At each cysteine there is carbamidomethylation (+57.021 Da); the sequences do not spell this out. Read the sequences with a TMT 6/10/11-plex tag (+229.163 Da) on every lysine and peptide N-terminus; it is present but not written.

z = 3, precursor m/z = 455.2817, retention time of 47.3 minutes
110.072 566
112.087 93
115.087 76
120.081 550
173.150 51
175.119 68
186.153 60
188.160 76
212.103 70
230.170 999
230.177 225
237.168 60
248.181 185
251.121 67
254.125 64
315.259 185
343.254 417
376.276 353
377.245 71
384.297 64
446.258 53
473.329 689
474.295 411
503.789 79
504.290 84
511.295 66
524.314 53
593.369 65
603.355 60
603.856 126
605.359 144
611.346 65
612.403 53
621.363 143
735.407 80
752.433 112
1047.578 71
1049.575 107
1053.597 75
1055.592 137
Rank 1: IMFNRPK
ID confidence: almost certain, 99%
Intensity explained: 61%
Fragment ions: 230.17 is intact tag | 473.33 is y2+ | 120.08 is imm F | 343.25 is b1+ | 474.30 is b2+ | 376.28 is y1+ | 315.26 is a1+ | 621.36 is b3+ | 112.09 is imm R-NH3 | 735.41 is b4+ | 511.30 is y6++ | 593.37 is a3+ | 237.17 is y2++ | 603.36 is b3-H2O+ | 612.40 is y3-NH3+ | 446.26 is b5++

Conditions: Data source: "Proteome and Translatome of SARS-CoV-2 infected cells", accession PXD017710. organism=Homo sapiens. Recorded for this sample: run type: fraction series; material: cells; fraction: 8. Proteolysis was carried out with trypsin. Tandem mass spectra were obtained on Q Exactive HF by means of HCD fragmentation.